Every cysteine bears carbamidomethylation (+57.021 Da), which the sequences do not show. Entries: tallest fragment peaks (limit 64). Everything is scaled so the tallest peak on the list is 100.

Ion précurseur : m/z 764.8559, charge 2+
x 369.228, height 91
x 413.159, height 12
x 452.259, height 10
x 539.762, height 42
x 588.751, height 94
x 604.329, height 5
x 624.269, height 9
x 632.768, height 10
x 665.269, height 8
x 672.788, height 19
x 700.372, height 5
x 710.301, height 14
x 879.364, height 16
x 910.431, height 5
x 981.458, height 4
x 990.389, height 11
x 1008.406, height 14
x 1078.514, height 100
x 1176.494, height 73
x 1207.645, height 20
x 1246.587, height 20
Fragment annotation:
369.228: y3 +PPR
665.269: y5 +DT(+79.97)
879.364: y7 +DV
1008.406: y8 +E
1176.494: y10 +PA
588.751: y10++
624.269: y11++ +A
672.788: y12++ +P
452.259: y4-H3PO4
910.431: y8-H3PO4
990.389: y8-H2O
981.458: y9-H3PO4
1078.514: y10-H3PO4
539.762: y10-H3PO4++
Suggested sequence: IAPAPAEDVDT(+79.97)PPR, 0.99
Modified residues: phosphorylation on T11
Molecular formula: C63H102N17O25P
Monoisotopic mass: 1527.6970 Da
Mass error: +0.1 ppm
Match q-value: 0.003
Protein's organism: Homo sapiens
Termini: one end was not made by the enzyme
Order not shown by the fragments: I1-A2, P5-A6, D8-V9, D10-T11, P12-R14

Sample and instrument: The sample comes from Homo sapiens. The sample: strain: MV4-11; material: acute myeloid leukaemia cell line cells; health: acute myeloid leukaemia; treatment: cytarabine; dose: 2 µM; time: 2 h; extract: phosphopeptide enrichment (TiO2). The peptides come from proteins digested with trypsin. Source instrument: Q Exactive.